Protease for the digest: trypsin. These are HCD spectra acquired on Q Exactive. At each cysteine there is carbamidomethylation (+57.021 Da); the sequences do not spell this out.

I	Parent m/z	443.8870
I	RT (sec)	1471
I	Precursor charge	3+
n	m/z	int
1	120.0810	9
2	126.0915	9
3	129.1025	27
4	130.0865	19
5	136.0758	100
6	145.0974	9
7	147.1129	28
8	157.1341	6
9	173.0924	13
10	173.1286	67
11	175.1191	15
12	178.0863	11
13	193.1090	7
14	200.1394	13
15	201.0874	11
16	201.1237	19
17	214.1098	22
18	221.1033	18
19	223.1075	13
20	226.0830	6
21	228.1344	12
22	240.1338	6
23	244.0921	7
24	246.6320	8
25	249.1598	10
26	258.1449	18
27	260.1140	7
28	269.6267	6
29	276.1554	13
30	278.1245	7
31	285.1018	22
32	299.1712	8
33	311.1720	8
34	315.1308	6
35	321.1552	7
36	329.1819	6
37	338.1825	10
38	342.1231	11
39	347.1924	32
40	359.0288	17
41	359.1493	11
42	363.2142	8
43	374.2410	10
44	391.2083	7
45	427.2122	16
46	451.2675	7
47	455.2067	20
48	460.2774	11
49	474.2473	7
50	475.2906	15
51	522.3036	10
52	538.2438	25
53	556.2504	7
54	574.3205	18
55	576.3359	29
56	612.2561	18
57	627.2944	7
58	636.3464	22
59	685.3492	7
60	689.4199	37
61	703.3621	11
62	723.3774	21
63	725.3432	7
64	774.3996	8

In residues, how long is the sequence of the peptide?
Number of residues: 12.

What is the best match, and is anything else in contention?
HM[+15.9949]GITAENIAEK
Reliability: 90%
Next best: HM[+15.9949]GITAENLAEK, 10%

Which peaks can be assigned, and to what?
{"129.1025": "y1-H2O", "130.0865": "y1-NH3", "147.1129": "y1", "221.1033": "b2-CH4SO", "258.1449": "y2-H2O", "269.6267": "b5-H2O^2", "276.1554": "y2", "278.1245": "b3-CH4SO", "285.1018": "b2", "299.1712": "internal NIA", "315.1308": "internal AEN", "329.1819": "y3-H2O", "342.1231": "b3", "347.1924": "y3", "391.2083": "b4-CH4SO", "427.2122": "a4", "455.2067": "b4", "460.2774": "y4", "538.2438": "b5-H2O", "556.2504": "b5", "574.3205": "y5", "627.2944": "b6", "685.3492": "y6-H2O", "703.3621": "y6", "774.3996": "y7"}

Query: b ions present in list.
b2, b3, b4, b5 and b6.